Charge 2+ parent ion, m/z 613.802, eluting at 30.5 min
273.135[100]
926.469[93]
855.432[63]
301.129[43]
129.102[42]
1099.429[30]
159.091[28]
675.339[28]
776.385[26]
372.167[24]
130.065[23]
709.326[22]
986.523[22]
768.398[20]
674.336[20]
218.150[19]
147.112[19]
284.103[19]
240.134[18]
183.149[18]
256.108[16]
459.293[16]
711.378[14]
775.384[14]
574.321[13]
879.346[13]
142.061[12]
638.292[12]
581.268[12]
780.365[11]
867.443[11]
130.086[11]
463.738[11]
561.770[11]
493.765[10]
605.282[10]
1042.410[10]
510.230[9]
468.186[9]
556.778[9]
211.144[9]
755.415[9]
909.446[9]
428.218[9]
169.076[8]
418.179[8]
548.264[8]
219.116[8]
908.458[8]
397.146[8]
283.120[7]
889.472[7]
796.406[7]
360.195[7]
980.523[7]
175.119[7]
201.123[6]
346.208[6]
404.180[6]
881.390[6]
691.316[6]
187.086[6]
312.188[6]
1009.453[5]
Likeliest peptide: NWASGHDLQAK (0.99)
Formula: C53H79N17O17
Calculated monoisotopic mass: 1225.5840 Da
Bonds covered: 10 of 10
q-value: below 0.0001
Protein match: NADH dehydrogenase [ubiquinone] 1 alpha subcomplex subunit 7 (NDUFA7, A0A6J2CF68)
Residues: 13-23
Protein's organism: Zalophus californianus
Observed mass: 1225.589 Da
Peaks accounted for:
mz,ion
129.102,y1-H2O
130.086,y1-NH3
147.112,y1
159.091,W immonium
201.123,y2-NH3
218.150,y2
273.135,a2
283.120,b2-H2O
284.103,b2-NH3
301.129,b2
346.208,y3
372.167,b3
397.146,int. SGHD
428.218,y8++
459.293,y4
463.738,y9++
548.264,y10-NH3++
556.778,y10++
574.321,y5
605.282,precursor-NH3++
711.378,y6
768.398,y7
855.432,y8
881.390,b8
908.458,y9-H2O
909.446,y9-NH3
926.469,y9
1009.453,b9

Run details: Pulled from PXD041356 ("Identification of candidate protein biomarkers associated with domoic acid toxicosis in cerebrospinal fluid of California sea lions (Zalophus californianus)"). Sample origin: Zalophus californianus. Experimental condition: material: cerebrospinal fluid; setting: stranded animals in rehabilitation, collected post-mortem. Digest: trypsin. What were the spectra measured on? Orbitrap Fusion Lumos.